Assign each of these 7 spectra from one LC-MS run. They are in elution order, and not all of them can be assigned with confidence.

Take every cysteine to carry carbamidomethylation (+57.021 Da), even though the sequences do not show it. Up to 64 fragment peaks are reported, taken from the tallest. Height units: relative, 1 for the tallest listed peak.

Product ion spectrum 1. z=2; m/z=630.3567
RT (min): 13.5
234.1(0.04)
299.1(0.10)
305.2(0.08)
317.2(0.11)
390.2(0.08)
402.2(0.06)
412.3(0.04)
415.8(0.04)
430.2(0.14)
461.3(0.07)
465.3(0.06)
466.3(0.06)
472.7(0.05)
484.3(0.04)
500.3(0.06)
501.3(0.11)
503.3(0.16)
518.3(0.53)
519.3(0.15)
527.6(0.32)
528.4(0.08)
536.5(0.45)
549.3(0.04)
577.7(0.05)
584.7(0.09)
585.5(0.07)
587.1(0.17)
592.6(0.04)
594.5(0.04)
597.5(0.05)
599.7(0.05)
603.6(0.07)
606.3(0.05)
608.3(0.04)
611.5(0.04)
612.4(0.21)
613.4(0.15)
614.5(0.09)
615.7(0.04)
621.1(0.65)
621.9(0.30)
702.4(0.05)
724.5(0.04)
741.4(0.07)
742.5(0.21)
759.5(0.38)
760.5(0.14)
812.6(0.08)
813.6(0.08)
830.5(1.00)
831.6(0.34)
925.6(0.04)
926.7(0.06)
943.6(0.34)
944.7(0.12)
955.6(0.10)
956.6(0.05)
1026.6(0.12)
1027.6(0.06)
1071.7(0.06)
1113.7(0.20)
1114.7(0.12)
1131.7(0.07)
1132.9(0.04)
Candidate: STQIAQLGRASK - 99%
What each peak is: 234.1 -> y(2) | 305.2 -> y(3) | 461.3 -> y(4) | 518.3 -> y(5) | 759.5 -> y(7) | 830.5 -> y(8) | 415.8 -> y(8)^2+ | 943.6 -> y(9) | 1071.7 -> y(10) | 536.5 -> y(10)^2+ | 587.1 -> y(11)^2+ | 317.2 -> b(3) | 430.2 -> b(4) | 501.3 -> b(5) | 742.5 -> b(7) | 955.6 -> b(9) | 1026.6 -> b(10) | 1113.7 -> b(11) | 500.3 -> y(5)-H2O | 741.4 -> y(7)-H2O | 812.6 -> y(8)-H2O | 925.6 -> y(9)-H2O | 299.1 -> b(3)-H2O | 412.3 -> b(4)-H2O | 484.3 -> b(5)-NH3 | 611.5 -> b(6)-H2O | 724.5 -> b(7)-H2O | 402.2 -> a(4) | 621.1 -> precursor-H2O^2+ | 519.3 -> y(5) iso1 | 760.5 -> y(7) iso1 | 831.6 -> y(8) iso1 | 944.7 -> y(9) iso1 | 956.6 -> b(9) iso1 | 1027.6 -> b(10) iso1 | 1114.7 -> b(11) iso1

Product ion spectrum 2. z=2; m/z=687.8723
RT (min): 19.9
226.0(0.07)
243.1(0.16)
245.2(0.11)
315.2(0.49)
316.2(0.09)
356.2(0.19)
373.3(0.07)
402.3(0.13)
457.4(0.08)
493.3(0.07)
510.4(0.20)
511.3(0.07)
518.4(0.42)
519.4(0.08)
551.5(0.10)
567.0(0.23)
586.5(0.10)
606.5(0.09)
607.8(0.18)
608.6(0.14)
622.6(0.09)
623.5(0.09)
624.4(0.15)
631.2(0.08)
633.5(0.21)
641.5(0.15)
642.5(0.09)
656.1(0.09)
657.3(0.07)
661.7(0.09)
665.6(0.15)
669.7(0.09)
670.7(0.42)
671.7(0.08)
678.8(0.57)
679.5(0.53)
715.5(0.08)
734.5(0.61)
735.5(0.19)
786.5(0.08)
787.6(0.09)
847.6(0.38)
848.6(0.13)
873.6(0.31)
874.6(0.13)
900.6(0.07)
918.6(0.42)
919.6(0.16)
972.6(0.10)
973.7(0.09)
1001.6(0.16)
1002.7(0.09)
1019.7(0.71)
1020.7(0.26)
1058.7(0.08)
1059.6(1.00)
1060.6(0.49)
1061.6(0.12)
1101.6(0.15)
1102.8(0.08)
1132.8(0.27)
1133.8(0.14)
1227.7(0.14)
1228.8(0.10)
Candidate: NQLTAITDASGRK - 99%
What each peak is: 518.4 -> y(5) | 633.5 -> y(6) | 734.5 -> y(7) | 847.6 -> y(8) | 918.6 -> y(9) | 1019.7 -> y(10) | 1132.8 -> y(11) | 567.0 -> y(11)^2+ | 631.2 -> y(12)^2+ | 243.1 -> b(2) | 356.2 -> b(3) | 457.4 -> b(4) | 641.5 -> b(6) | 1001.6 -> y(10)-H2O | 226.0 -> b(2)-NH3 | 510.4 -> b(5)-H2O | 624.4 -> b(6)-NH3 | 678.8 -> precursor-H2O^2+ | 519.4 -> y(5) iso1 | 735.5 -> y(7) iso1 | 848.6 -> y(8) iso1 | 919.6 -> y(9) iso1 | 1020.7 -> y(10) iso1 | 1133.8 -> y(11) iso1

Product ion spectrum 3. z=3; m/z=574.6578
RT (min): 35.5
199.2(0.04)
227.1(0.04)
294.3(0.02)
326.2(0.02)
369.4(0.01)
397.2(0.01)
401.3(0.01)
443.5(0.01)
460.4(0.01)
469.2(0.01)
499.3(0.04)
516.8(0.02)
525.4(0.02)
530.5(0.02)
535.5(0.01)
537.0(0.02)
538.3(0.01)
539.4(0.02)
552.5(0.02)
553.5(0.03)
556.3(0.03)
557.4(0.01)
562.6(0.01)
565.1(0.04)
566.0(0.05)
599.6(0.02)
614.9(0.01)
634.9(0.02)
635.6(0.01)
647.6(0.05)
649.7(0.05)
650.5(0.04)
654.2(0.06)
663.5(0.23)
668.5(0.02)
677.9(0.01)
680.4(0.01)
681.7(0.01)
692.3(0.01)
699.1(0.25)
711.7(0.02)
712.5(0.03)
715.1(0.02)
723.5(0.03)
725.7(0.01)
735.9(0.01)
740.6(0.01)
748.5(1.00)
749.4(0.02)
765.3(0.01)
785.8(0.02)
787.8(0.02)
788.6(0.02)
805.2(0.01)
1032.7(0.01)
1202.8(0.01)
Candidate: LIVAGASAYPRTIDFK - 99%
What each peak is: 294.3 -> y(2) | 556.3 -> y(9)^2+ | 663.5 -> y(12)^2+ | 699.1 -> y(13)^2+ | 748.5 -> y(14)^2+ | 499.3 -> y(14)^3+ | 227.1 -> b(2) | 326.2 -> b(3) | 715.1 -> b(14)^2+

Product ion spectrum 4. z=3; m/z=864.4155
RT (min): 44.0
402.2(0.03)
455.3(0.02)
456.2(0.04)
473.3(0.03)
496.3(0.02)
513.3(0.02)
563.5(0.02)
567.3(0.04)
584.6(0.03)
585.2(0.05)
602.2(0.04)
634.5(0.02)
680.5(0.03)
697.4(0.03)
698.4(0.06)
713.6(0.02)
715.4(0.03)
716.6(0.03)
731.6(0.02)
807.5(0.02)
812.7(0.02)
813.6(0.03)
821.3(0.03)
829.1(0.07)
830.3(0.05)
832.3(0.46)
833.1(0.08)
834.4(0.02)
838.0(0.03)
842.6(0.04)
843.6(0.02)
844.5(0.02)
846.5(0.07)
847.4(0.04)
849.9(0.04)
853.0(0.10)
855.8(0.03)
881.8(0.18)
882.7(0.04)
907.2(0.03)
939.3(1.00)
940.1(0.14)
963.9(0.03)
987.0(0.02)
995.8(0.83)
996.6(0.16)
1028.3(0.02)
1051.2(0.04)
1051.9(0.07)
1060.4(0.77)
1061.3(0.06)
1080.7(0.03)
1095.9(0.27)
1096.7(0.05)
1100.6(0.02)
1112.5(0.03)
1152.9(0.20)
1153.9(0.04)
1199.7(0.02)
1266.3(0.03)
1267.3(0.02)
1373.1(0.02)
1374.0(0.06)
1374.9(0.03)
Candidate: ASENAEIDVPQAM(+15.99)VDTELDRMLK - 60% or ASENAEIDVPQAMVDTELDRM(+15.99)LK - 25%
The peaks do not settle the modification site.
What each peak is (top candidate): 832.3 -> y(14)^2+ | 881.8 -> y(15)^2+ | 939.3 -> y(16)^2+ | 995.8 -> y(17)^2+ | 1060.4 -> y(18)^2+ | 1095.9 -> y(19)^2+ | 1152.9 -> y(20)^2+ | 402.2 -> b(4) | 473.3 -> b(5) | 602.2 -> b(6) | 715.4 -> b(7) | 585.2 -> b(6)-NH3

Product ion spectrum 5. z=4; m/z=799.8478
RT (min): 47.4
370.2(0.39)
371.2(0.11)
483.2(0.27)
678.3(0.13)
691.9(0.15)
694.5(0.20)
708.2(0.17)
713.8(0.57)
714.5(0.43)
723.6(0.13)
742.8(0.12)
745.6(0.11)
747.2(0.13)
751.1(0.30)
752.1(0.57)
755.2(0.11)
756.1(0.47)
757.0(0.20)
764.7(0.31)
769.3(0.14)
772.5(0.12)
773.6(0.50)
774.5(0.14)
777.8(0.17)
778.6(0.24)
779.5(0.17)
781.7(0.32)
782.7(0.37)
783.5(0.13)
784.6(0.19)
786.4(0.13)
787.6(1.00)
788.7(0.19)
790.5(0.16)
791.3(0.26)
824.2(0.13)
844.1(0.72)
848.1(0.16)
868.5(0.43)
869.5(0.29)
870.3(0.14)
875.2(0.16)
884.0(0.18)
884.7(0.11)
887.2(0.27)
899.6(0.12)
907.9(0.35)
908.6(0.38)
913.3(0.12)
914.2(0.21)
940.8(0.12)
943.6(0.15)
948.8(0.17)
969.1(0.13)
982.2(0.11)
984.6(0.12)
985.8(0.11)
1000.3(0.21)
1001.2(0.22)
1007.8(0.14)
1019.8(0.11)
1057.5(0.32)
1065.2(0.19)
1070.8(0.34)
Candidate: KSDDDM(+15.99)FSDPDLQLAYRDMQDFSPESK - 90%
What each peak is: 694.5 -> y(6) | 787.6 -> y(13)^2+ | 844.1 -> y(14)^2+ | 907.9 -> y(15)^2+ | 1070.8 -> y(18)^2+ | 781.7 -> y(20)^3+ | 708.2 -> b(6) | 1057.5 -> b(9) | 691.9 -> b(12)^2+ | 756.1 -> b(13)^2+ | 848.1 -> b(15)^2+ | 1007.8 -> b(17)^2+ | 1065.2 -> b(18)^2+

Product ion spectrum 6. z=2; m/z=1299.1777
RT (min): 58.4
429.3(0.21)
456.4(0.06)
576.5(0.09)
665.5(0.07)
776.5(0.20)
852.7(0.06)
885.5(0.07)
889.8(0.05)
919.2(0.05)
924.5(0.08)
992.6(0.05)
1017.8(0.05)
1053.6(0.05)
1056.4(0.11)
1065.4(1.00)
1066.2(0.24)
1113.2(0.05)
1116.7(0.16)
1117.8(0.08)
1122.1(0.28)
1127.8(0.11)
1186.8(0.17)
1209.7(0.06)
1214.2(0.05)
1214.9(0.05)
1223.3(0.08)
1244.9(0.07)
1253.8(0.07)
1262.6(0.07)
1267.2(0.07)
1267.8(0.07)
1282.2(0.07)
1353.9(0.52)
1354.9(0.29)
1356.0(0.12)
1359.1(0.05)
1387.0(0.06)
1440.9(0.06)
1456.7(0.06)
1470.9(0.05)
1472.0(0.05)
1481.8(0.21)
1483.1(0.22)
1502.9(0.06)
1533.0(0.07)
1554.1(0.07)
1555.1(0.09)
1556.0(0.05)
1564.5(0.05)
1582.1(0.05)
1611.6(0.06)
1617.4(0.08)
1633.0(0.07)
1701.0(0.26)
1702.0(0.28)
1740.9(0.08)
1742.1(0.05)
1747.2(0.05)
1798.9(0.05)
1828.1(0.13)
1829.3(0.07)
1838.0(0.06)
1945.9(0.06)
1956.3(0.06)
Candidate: LIEIPGFSCVKPEGAFYLFPNAK - 90%
What each peak is: 429.3 -> y(4) | 576.5 -> y(5) | 852.7 -> y(7) | 1127.8 -> y(10) | 1353.9 -> y(12) | 1481.8 -> y(13) | 1740.9 -> y(15) | 1828.1 -> y(16) | 1065.4 -> y(19)^2+ | 1017.8 -> b(9) | 1116.7 -> b(10) | 1244.9 -> b(11) | 1470.9 -> b(13) | 1053.6 -> y(9)-NH3 | 1056.4 -> y(19)-H2O^2+ | 1582.1 -> b(15)-NH3 | 1117.8 -> b(10) iso1 | 1354.9 -> y(12) iso1 | 1472.0 -> b(13) iso1 | 1742.1 -> y(15) iso1

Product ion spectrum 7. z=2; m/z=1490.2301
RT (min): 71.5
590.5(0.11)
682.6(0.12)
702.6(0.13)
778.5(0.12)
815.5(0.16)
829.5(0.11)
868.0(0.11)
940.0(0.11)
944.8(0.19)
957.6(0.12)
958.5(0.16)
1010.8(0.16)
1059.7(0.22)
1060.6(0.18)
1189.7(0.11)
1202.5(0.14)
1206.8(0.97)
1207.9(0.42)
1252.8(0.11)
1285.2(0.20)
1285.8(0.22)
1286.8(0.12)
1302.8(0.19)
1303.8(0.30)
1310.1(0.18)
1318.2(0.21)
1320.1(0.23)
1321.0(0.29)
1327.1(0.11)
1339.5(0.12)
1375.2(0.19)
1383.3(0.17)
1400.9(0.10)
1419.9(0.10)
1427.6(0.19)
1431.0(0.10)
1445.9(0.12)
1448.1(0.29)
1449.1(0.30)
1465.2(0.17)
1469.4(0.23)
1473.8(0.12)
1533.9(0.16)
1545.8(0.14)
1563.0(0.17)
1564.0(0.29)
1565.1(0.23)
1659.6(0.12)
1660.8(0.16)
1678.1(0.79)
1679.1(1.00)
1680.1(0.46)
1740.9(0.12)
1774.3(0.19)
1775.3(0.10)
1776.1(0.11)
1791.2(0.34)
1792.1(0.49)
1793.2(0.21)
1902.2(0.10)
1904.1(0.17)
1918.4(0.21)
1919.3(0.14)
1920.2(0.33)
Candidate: NTLQNQFQSQIDDQIFDELLELAEK - 90%
What each peak is: 702.6 -> y(6) | 944.8 -> y(8) | 1059.7 -> y(9) | 1206.8 -> y(10) | 1320.1 -> y(11) | 1448.1 -> y(12) | 1563.0 -> y(13) | 1678.1 -> y(14) | 1791.2 -> y(15) | 1189.7 -> b(10) | 1302.8 -> b(11) | 1660.8 -> b(14) | 1431.0 -> y(12)-NH3 | 1902.2 -> y(16)-NH3 | 682.6 -> b(6)-NH3 | 829.5 -> b(7)-NH3 | 957.6 -> b(8)-NH3 | 1285.8 -> b(11)-NH3 | 1400.9 -> b(12)-NH3 | 1904.1 -> b(16)-NH3 | 1060.6 -> y(9) iso1 | 1207.9 -> y(10) iso1 | 1286.8 -> b(11)-NH3 iso1 | 1449.1 -> y(12) iso1 | 1679.1 -> y(14) iso1

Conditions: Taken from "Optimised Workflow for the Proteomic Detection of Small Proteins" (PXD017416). Taxon: Bacillus subtilis subsp. subtilis str. 168. Experimental condition: strain: 168 trp+; material: cells (intracellular proteins); extract: Lys-C digest; method: LTQ Orbitrap Elite, CID. Ion dissociation was performed by CID. Low-resolution MS/MS; allow 0.5 m/z on fragment masses.